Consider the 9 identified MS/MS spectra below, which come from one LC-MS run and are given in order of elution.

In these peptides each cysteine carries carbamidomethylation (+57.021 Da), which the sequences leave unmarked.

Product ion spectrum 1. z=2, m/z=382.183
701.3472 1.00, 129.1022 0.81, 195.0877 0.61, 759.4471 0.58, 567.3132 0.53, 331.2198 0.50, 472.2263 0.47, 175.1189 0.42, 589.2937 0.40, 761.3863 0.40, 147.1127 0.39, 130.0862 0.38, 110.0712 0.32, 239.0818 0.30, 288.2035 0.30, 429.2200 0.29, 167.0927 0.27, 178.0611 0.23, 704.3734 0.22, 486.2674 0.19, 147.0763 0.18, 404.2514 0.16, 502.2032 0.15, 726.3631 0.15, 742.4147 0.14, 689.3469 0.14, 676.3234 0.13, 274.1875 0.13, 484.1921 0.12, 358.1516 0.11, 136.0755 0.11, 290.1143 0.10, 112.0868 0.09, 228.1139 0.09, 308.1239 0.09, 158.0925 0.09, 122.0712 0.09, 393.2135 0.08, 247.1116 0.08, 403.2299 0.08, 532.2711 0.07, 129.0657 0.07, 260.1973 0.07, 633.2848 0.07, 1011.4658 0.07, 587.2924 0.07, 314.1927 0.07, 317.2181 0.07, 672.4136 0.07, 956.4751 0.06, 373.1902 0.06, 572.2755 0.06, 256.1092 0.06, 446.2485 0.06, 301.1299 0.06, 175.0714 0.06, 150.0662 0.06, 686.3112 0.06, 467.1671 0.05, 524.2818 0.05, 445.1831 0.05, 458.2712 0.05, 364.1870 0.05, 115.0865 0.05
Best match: SSGEDLR, 0.90
Modifications: none
Monoisotopic mass: 762.3508 Da
Intensity explained: 15%
Cleavages seen: 6 of 6
Observed mass: 762.351 Da
Order taken from the database: none
Peaks accounted for: 175.12 y(1) | 288.20 y(2) | 403.23 y(3) | 532.27 y(4) | 589.29 y(5) | 676.32 y(6) | 175.07 b(2) | 158.09 y(1)-NH3 | 147.08 a(2) | 112.09 imm(R-NH3)
Probable co-eluting peptide: GHYSGLK/2 at m/z 381.20, with 147.11 y(1) | 195.09 b(2) | 260.20 y(2) | 317.22 y(3) | 358.15 b(3) | 404.25 y(4) | 445.18 b(4) | 502.20 b(5) | 567.31 y(5) | 704.37 y(6)

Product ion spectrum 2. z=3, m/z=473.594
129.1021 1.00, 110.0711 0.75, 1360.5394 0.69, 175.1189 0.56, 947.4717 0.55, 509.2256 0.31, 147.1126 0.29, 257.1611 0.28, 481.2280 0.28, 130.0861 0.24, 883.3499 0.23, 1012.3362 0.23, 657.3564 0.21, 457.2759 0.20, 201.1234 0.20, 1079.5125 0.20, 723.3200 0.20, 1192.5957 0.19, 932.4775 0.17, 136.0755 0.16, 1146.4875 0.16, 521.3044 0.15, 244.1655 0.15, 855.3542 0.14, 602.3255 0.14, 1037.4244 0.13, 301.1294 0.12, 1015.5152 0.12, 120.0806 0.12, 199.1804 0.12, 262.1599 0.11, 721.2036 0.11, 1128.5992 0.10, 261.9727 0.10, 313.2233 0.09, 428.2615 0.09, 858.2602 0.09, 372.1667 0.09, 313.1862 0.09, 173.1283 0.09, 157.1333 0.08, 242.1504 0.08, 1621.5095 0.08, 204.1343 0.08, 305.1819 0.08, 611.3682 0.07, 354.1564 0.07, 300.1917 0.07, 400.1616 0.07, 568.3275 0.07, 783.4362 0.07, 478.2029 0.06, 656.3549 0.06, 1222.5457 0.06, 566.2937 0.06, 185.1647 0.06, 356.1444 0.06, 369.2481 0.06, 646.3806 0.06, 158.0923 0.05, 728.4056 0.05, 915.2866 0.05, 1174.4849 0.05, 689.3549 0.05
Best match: ILIM(+15.99)SDKPQTTR, 0.90
Modifications: oxidation on M4
Monoisotopic mass: 1417.7599 Da
Intensity explained: 16%
Cleavages seen: 6 of 11
Observed mass: 1417.760 Da
Order taken from the database: S5-D6, P8-T11
Peaks accounted for: 175.12 y(1) | 602.33 y(5) | 932.48 y(8) | 1079.51 y(9) | 1192.60 y(10) | 689.35 b(6) | 158.09 y(1)-NH3 | 1015.52 y(9)-CH4SO | 1128.60 y(10)-CH4SO | 199.18 a(2)

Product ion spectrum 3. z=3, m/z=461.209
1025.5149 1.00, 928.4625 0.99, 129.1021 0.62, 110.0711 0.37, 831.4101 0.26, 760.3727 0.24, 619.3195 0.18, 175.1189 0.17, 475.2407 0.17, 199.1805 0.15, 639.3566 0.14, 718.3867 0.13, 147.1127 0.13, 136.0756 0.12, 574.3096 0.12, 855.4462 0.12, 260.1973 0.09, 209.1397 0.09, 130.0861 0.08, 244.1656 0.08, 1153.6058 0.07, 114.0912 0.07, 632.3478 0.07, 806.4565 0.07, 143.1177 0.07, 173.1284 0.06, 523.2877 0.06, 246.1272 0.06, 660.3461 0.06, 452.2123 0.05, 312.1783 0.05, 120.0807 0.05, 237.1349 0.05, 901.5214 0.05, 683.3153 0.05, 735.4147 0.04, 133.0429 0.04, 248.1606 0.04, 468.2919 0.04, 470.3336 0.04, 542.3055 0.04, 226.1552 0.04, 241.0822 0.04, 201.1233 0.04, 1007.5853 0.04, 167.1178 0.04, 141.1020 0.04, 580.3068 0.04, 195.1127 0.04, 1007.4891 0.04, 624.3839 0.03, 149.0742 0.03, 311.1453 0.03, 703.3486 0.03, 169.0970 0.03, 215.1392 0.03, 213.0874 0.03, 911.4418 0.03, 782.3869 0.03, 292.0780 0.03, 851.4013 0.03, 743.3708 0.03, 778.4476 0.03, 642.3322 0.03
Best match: MCLGCQEMKPK, 0.90
Modifications: only the fixed ones
Monoisotopic mass: 1380.6022 Da
Intensity explained: 16%
Cleavages seen: 4 of 10
Observed mass: 1380.605 Da
Order taken from the database: M1-C2, L3-Q6, E7-K9
Peaks accounted for: 147.11 y(1) | 244.17 y(2) | 632.35 y(5) | 292.08 b(2) | 129.10 y(1)-H2O | 130.09 y(1)-NH3 | 226.16 y(2)-H2O | 743.37 y(6)-NH3 | 452.21 y(7)-NH3++ | 133.04 imm(C(cam))
Probable co-eluting peptide: IIKPPAGEVYHR/3 at m/z 460.60, with 175.12 y(1) | 312.18 y(2) | 475.24 y(3) | 574.31 y(4) | 703.35 y(5) | 760.37 y(6) | 831.41 y(7) | 928.46 y(8) | 1025.51 y(9) | 1153.61 y(10)

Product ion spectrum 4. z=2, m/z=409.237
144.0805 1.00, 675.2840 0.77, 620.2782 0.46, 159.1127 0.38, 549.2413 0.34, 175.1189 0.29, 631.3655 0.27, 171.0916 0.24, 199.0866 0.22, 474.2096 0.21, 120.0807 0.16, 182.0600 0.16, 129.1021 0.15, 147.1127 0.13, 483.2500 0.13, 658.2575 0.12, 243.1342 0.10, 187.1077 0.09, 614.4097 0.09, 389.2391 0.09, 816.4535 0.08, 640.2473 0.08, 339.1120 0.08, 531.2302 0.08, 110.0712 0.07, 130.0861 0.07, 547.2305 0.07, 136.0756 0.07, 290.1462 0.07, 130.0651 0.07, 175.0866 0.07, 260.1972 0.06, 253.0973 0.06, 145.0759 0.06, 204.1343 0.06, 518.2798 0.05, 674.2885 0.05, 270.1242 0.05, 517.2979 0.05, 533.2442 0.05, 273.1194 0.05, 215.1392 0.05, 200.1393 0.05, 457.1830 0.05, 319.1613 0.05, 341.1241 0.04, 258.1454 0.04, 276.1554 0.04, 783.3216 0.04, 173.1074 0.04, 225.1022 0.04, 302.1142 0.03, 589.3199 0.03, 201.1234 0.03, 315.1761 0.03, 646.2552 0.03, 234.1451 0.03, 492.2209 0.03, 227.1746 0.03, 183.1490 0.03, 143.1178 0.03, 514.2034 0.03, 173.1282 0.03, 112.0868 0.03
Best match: SVLELEK, 0.98
Modifications: none
Monoisotopic mass: 816.4593 Da
Intensity explained: 18%
Cleavages seen: 5 of 6
Observed mass: 816.459 Da
Order taken from the database: S1-V2
Peaks accounted for: 147.11 y(1) | 276.16 y(2) | 389.24 y(3) | 518.28 y(4) | 631.37 y(5) | 187.11 b(2) | 129.10 y(1)-H2O | 130.09 y(1)-NH3 | 258.15 y(2)-H2O | 159.11 a(2)

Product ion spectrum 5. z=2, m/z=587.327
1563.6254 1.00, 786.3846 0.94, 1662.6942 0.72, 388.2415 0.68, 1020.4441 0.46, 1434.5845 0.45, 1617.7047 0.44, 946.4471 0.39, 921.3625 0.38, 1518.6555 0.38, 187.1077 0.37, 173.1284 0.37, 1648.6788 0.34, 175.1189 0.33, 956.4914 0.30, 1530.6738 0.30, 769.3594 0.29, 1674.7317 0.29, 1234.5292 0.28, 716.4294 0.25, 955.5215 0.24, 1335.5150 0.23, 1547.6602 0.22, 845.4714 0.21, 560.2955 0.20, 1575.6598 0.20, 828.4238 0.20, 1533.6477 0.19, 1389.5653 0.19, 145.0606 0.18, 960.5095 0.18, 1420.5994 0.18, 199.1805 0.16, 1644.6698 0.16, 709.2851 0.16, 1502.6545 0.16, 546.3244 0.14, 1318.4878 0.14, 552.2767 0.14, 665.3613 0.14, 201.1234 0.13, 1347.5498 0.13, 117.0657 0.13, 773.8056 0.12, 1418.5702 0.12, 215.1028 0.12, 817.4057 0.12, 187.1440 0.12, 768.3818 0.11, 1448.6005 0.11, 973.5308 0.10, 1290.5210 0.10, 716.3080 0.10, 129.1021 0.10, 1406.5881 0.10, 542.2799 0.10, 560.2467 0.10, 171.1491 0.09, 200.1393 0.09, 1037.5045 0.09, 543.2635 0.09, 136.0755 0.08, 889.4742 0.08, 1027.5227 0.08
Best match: SLQEGLTNIAK, 0.90
Modifications: none
Monoisotopic mass: 1172.6401 Da
Intensity explained: 11%
Cleavages seen: 4 of 10
Observed mass: 1172.639 Da
Order taken from the database: S1-L2, G5-L6, T7-K11
Peaks accounted for: 546.32 y(5) | 716.43 y(7) | 845.47 y(8) | 973.53 y(9) | 201.12 b(2) | 129.10 y(1)-H2O | 200.14 y(2)-H2O | 955.52 y(9)-H2O | 173.13 a(2)
Probable co-eluting peptide: M(+15.99)AQYIFTER/2 at m/z 587.78, with 175.12 y(1) | 552.28 y(4) | 665.36 y(5) | 828.42 y(6) | 1027.52 y(8)

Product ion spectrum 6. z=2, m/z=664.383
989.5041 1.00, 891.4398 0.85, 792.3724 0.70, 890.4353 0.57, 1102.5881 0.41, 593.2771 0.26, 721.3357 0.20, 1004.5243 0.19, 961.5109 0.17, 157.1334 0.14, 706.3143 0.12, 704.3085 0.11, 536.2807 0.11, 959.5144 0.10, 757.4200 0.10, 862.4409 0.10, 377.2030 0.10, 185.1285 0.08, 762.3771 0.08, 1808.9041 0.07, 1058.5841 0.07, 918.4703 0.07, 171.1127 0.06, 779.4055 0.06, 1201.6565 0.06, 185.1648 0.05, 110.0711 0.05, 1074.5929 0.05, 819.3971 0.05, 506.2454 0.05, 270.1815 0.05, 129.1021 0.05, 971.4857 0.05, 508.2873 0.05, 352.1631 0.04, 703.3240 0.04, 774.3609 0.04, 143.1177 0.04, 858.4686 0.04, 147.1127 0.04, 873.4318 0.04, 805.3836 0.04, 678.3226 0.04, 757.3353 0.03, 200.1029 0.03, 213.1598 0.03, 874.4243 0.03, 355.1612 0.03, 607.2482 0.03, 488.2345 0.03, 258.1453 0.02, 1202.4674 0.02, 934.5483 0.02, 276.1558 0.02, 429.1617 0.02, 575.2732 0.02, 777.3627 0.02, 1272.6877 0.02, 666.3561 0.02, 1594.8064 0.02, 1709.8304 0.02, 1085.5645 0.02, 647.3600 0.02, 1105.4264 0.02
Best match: AVVVTTPEVSAVR, 0.90
Modifications: none
Monoisotopic mass: 1326.7507 Da
Intensity explained: 7%
Cleavages seen: 5 of 12
Observed mass: 1326.751 Da
Order taken from the database: A1-V2, P7-R13
Peaks accounted for: 757.42 y(7) | 858.47 y(8) | 959.51 y(9) | 1058.58 y(10) | 171.11 b(2) | 270.18 b(3) | 143.12 a(2)
Probable co-eluting peptide: ALVDHPEQVLVAQSETEK/3 at m/z 665.01, with 147.11 y(1) | 185.13 b(2) | 276.16 y(2) | 377.20 y(3) | 506.25 y(4) | 536.28 b(5) | 593.28 y(5) | 721.34 y(6) | 762.38 b(7) | 792.37 y(7) | 890.44 b(8) | 891.44 y(8) | 989.50 b(9) | 1004.52 y(9) | 1102.59 b(10) | 1201.66 b(11) | 1272.69 b(12) | 1594.81 y(14) | 1709.83 y(15) | 1808.90 y(16)

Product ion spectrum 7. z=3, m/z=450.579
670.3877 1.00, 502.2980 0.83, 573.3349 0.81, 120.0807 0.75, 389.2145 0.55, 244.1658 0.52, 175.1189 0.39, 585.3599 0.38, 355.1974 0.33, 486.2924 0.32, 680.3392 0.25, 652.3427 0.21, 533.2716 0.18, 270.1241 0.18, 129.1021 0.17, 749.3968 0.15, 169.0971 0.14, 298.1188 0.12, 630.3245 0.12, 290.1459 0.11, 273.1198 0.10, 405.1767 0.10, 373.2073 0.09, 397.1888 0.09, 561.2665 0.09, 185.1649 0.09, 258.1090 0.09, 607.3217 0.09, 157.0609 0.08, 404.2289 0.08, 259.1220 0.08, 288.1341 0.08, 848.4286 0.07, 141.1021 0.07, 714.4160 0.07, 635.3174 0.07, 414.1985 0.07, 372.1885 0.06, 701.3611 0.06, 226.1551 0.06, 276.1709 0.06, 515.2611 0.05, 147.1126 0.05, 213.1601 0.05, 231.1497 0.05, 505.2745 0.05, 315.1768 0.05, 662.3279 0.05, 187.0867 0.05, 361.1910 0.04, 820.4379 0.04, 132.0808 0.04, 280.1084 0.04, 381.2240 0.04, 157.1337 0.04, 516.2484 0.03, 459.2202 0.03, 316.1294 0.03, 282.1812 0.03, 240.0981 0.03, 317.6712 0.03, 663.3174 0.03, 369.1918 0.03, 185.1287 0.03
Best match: FKQEFPAIVDR, 0.99
Modifications: none
Monoisotopic mass: 1348.7139 Da
Intensity explained: 63%
Cleavages seen: 9 of 10
Observed mass: 1348.715 Da
Order taken from the database: F1-K2
Peaks accounted for: 175.12 y(1) | 290.15 y(2) | 389.21 y(3) | 502.30 y(4) | 573.33 y(5) | 670.39 y(6) | 276.17 b(2) | 404.23 b(3) | 533.27 b(4) | 680.34 b(5) | 848.43 b(7) | 273.12 y(2)-NH3 | 372.19 y(3)-NH3 | 515.26 b(4)-H2O | 516.25 b(4)-NH3 | 662.33 b(5)-H2O | 663.32 b(5)-NH3 | 505.27 a(4) | 652.34 a(5) | 820.44 a(7) | 141.10 int. PA-CO | 157.13 int. AI-CO | 169.10 int. PA | 185.13 int. AI | 185.16 int. IV-CO | 213.16 int. IV | 240.10 int. QE-H2O | 258.11 int. QE | 282.18 int. PAI | 405.18 int. QEF | 120.08 imm(F)

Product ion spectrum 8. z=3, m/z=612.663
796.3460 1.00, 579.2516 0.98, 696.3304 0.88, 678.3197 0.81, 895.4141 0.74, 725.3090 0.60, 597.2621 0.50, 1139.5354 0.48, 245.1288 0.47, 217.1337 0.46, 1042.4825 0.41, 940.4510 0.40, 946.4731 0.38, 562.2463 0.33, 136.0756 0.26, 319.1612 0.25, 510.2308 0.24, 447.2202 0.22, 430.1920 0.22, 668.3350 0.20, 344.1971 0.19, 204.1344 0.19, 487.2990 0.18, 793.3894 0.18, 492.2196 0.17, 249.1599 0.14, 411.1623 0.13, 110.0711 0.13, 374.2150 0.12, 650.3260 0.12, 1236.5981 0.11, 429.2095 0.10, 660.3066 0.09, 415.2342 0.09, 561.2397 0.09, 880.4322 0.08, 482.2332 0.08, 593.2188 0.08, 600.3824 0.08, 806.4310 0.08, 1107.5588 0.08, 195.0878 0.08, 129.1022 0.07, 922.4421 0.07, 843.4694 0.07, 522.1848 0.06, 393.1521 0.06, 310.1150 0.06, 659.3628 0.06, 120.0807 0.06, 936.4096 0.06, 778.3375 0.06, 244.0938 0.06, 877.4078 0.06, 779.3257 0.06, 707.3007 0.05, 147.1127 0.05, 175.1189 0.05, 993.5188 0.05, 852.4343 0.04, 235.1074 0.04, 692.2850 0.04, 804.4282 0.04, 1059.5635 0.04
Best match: VLHHTEYLNELLAAGR, 0.90
Modifications: none
Monoisotopic mass: 1834.9690 Da
Intensity explained: 9%
Cleavages seen: 7 of 15
Observed mass: 1834.967 Da
Order taken from the database: V1-Y7, A13-G15
Peaks accounted for: 175.12 y(1) | 374.22 y(4) | 487.30 y(5) | 600.38 y(6) | 843.47 y(8) | 880.43 b(7) | 993.52 b(8) | 1107.56 b(9) | 1236.60 b(10) | 852.43 a(7) | 110.07 imm(H) | 136.08 imm(Y)

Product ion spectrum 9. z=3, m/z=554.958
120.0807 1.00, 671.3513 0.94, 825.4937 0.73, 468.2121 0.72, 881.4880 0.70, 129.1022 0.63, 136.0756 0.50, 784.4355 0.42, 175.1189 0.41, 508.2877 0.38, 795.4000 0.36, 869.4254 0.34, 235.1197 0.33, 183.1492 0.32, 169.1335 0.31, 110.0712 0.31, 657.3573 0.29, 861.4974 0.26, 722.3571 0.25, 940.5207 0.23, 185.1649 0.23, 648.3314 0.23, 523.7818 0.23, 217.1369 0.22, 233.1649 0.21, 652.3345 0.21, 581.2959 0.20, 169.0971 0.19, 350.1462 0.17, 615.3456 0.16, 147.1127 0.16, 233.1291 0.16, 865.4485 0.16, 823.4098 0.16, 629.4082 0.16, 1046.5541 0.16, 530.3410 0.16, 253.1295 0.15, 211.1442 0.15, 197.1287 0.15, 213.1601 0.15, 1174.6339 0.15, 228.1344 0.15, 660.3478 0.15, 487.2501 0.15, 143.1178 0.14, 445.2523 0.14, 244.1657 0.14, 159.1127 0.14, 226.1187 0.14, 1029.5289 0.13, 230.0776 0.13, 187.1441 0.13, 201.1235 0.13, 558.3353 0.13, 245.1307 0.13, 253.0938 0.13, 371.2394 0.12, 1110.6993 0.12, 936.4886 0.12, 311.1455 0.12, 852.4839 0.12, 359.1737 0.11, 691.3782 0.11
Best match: VLIENPQFGNATGFR, 0.90
Modifications: none
Monoisotopic mass: 1661.8526 Da
Intensity explained: 15%
Cleavages seen: 4 of 14
Observed mass: 1661.852 Da
Order taken from the database: V1-L2, I3-Q7, G9-F14
Peaks accounted for: 175.12 y(1) | 722.36 y(7) | 869.43 y(8) | 213.16 b(2) | 185.16 a(2) | 120.08 imm(F)
Probable co-eluting peptide: RFENLYLLPAAQTK/3 at m/z 555.31, with 147.11 y(1) | 615.35 y(6) | 660.35 b(5) | 823.41 b(6) | 936.49 b(7)

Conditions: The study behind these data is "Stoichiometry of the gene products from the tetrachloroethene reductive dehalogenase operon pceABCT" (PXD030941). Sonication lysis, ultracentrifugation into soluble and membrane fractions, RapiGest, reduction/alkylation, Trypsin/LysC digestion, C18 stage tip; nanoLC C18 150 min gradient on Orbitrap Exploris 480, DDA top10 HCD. The peptides come from proteins digested with trypsin. Recorded on Orbitrap Exploris 480.